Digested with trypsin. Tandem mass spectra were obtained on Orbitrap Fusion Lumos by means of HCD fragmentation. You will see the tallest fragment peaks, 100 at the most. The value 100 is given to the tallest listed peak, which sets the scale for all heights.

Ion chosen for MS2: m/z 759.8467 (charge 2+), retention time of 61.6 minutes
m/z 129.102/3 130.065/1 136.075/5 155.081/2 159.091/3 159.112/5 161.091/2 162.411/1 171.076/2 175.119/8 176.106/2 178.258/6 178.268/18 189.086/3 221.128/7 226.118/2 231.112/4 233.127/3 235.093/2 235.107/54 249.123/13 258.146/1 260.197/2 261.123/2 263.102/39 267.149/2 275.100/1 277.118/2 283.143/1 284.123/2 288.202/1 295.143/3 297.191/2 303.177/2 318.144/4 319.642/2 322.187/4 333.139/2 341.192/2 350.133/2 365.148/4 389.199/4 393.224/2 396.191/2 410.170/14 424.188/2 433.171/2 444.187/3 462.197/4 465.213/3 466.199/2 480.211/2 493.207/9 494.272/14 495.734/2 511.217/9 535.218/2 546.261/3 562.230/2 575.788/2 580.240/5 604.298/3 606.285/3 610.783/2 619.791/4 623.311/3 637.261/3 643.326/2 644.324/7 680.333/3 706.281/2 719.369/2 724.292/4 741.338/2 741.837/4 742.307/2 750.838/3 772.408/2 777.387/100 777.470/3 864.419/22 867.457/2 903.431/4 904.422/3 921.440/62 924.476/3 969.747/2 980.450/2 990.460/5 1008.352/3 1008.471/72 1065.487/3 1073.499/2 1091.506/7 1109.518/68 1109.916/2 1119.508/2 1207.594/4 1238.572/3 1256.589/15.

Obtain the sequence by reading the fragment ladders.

The uncharged mass of the precursor at m/z 759.8467 (2+) is 1517.679 Da.

From the C-terminus, the y series, with water plus one proton (19.018) as its origin:
y1 175.119: +156.101 = R
y2 322.187: +147.068 = F
y3 393.224: +71.037 = A
y4 494.272: +101.048 = T
y5 623.311: +129.039 = E
y6 680.333: +57.022 = G
y7 777.387: +97.054 = P
y8 864.419: +87.032 = S
y9 921.440: +57.021 = G
y10 1008.471: +87.031 = S
y11 1109.518: +101.047 = T
y12 1256.589: +147.071 = F
From the final y ion to the whole peptide (MH+): 262.10 = perhaps D + F, or M + M (order unknown)

The b series is read from the N-terminus and starts from a proton (1.007):
b2 263.102: +262.095 = perhaps D + F, or M + M (order unknown)
b3 410.170: +147.068 = F
b4 511.217: +101.047 = T
b 742.307: +231.090 = residues left unassigned

Result: [262.095]FTSGSPGETAFR, incomplete where a mass is shown.

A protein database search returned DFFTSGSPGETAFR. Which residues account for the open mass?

- DF: calculated 262.095, observed 262.095
Peptide mass: 1517.679 Da (calculated).

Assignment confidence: high
Peak annotations:
- 777.387: y(7)
- 1008.471: y(10)
- 1109.518: y(11)
- 921.440: y(9)
- 235.107: a(2)
- 263.102: b(2)
- 864.419: y(8)
- 1256.589: y(12)
- 494.272: y(4)
- 410.170: b(3)
- 249.123: int(FT)
- 511.217: b(4)
- 493.207: b(4)-H2O
- 175.119: y(1)
- 221.128: int(FT-CO)
- 1091.506: y(11)-H2O
- 990.460: y(10)-H2O
- 580.240: b(5)-H2O
- 231.112: int(FT-H2O)
- 322.187: y(2)
- 389.199: y(7) 2+
- 903.431: y(9)-H2O
- 619.791: y(12)-H2O 2+
- 724.292: b(7)-H2O
- 295.143: int(FF)
- 623.311: y(5)
- 637.261: b(6)-H2O
- 680.333: y(6)
- 606.285: y(5)-NH3
- 1238.572: y(12)-H2O
- 189.086: int(TS)
- 546.261: y(11)-H2O 2+
- 750.838: prec-H2O 2+
- 904.422: y(9)-NH3
- 171.076: int(TS-H2O)
- 393.224: y(3)
- 495.734: y(10)-H2O 2+
- 333.139: int(TSGS)
- 742.307: b(7)
- 155.081: int(PG)
- 267.149: int(FF-CO)
- 396.191: int(FFT)
- 284.123: int(PGE)
- 161.091: int(TS-CO)